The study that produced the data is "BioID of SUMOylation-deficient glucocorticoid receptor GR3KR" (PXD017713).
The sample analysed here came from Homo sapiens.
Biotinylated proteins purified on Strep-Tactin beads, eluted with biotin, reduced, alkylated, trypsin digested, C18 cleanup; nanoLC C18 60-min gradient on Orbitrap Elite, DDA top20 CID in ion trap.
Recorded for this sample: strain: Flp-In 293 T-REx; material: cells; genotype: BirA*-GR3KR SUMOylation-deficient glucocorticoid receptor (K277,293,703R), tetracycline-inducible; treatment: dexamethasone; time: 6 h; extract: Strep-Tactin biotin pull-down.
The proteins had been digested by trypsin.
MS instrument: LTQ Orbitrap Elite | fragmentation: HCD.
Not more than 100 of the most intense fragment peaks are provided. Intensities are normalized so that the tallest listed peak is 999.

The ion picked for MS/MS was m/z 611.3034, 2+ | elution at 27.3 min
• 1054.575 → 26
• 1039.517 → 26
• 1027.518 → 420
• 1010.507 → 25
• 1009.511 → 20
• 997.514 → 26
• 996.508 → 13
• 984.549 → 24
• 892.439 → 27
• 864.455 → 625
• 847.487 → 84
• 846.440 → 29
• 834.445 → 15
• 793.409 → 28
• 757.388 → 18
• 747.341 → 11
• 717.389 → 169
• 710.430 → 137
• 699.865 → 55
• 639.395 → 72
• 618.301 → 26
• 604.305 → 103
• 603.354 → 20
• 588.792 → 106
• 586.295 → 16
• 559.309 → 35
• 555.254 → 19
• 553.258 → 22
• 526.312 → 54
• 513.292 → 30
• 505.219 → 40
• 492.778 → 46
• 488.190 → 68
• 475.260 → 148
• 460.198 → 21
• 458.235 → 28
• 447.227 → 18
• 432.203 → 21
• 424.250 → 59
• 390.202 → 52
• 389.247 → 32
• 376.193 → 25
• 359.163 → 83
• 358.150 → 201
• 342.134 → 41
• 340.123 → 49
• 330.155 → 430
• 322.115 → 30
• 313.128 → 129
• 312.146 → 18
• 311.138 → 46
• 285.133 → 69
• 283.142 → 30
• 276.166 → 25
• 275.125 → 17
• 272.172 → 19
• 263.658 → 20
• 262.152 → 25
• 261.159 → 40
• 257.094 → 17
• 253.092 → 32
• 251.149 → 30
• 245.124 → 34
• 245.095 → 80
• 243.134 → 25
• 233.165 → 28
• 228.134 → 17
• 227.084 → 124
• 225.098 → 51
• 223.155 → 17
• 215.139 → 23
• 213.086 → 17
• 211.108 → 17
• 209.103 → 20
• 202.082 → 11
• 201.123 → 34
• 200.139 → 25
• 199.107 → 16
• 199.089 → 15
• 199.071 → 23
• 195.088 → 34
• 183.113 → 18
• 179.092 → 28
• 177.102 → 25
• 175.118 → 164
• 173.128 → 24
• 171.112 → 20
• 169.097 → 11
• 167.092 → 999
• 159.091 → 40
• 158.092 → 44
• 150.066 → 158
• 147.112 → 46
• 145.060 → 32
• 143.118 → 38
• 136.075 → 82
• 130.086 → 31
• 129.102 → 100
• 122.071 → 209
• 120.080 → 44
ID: [Carbamidomethyl]-HYFIEVNSR
Match confidence: 0.60
Next best: H[Carbamidomethyl]YFIEVNSR (confidence 0.30)
Taxon: Homo sapiens
Marked peaks (best match): [(120.080, "F immonium"), (136.075, "Y immonium"), (158.092, "y1-NH3"), (167.092, "a1"), (175.118, "y1"), (195.088, "b1"), (202.082, "internal-NS"), (215.139, "internal-IE-CO"), (233.165, "internal-FI-CO"), (243.134, "internal-IE"), (245.124, "y2-NH3"), (261.159, "internal-FI"), (262.152, "y2"), (283.142, "internal-YF-CO"), (311.138, "internal-YF"), (330.155, "a2"), (358.150, "b2"), (359.163, "y3-NH3"), (376.193, "y3"), (390.202, "internal-FIE"), (458.235, "y4-NH3"), (475.260, "y4"), (505.219, "b3"), (586.295, "y5-H2O"), (604.305, "y5"), (618.301, "b4"), (717.389, "y6"), (747.341, "b5"), (846.440, "y7-H2O"), (864.455, "y7"), (1009.511, "y8-H2O"), (1010.507, "y8-H2O+i"), (1027.518, "y8")]